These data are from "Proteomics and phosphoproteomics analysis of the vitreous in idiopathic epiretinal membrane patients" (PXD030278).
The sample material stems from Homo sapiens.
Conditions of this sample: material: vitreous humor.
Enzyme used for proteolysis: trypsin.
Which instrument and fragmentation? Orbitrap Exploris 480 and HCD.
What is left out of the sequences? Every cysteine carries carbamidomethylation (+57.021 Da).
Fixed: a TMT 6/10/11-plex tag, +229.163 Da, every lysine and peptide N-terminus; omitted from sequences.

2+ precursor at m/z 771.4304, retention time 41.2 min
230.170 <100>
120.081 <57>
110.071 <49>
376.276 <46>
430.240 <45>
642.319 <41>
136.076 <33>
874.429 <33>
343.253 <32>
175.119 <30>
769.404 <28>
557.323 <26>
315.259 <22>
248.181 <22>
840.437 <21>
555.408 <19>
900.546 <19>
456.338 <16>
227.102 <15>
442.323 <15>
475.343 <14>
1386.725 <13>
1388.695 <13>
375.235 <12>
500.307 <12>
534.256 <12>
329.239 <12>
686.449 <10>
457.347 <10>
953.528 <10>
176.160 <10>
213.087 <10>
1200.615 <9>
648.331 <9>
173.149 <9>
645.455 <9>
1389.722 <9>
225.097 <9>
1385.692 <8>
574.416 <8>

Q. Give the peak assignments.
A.
y1 +R: 175.119
y4 +APS: 430.240
y6 +PD: 642.319
b1 +I: 343.253
b2 +L: 456.338
b3 +V: 555.408
b4 +M: 686.449
b6 +VD: 900.546
a1: 315.259
cleaved tag: 230.170

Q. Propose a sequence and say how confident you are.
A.
  ILVMVDPDAPSR, high, 99%

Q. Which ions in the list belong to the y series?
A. y1, y4 and y6.